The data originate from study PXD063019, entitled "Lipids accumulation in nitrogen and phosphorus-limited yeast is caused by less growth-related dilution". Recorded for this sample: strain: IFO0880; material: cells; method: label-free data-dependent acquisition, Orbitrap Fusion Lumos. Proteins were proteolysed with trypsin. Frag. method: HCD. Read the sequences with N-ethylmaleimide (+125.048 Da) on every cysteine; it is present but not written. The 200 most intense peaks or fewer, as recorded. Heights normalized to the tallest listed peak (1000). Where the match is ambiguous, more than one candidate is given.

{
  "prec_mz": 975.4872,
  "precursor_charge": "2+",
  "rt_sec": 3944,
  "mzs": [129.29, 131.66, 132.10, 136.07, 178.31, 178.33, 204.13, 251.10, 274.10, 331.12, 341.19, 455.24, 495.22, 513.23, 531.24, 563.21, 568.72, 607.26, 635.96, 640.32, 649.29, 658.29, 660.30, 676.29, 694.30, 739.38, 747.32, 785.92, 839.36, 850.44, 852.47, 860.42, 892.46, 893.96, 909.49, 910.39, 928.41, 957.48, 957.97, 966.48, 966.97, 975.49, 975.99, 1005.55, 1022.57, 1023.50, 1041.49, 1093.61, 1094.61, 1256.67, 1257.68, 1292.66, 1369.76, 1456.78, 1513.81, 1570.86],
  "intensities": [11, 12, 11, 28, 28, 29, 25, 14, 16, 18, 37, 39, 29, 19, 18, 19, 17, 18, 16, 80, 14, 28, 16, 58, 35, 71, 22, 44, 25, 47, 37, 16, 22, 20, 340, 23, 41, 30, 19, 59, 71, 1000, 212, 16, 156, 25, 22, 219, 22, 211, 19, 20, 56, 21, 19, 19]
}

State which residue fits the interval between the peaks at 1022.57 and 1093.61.
A difference of 71.04 is observed; it matches alanine (A), residue mass 71.04.

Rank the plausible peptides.
YSEGGSLYALGLVNANHGK (prob. 99%)

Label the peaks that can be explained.
136.07  immonium Y
204.13  y2+
251.10  b2+
274.10  int(SEG)
331.12  int(SEGG)
341.19  y3+
455.24  y4+
563.21  b6-H2O+
640.32  y6+
676.29  b7-H2O+
694.30  b7+
739.38  y7+
785.92  y16++
839.36  b8-H2O+
850.44  y17++
852.47  y8+
892.46  y9-NH3+
893.96  y18++
909.49  y9+
910.39  b9-H2O+
928.41  b9+
966.48  parent-H2O++
966.97  parent-NH3++
975.49  parent++
975.99  parent++ 13C
1005.55  y10-NH3+
1022.57  y10+
1041.49  b10+
1093.61  y11+
1094.61  y11+ 13C
1256.67  y12+
1257.68  y12+ 13C
1292.66  b13-H2O+
1369.76  y13+
1456.78  y14+
1513.81  y15+

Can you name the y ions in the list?
y2, y3, y4, y6, y7, y8, y9, y10, y11, y12, y13, y14, y15, y16, y17 and y18.

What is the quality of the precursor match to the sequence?
The calculated value is m/z 975.4894, and the resulting error is -2.3 ppm.

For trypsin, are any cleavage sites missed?
Zero.

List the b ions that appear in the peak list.
b2, b7, b9 and b10.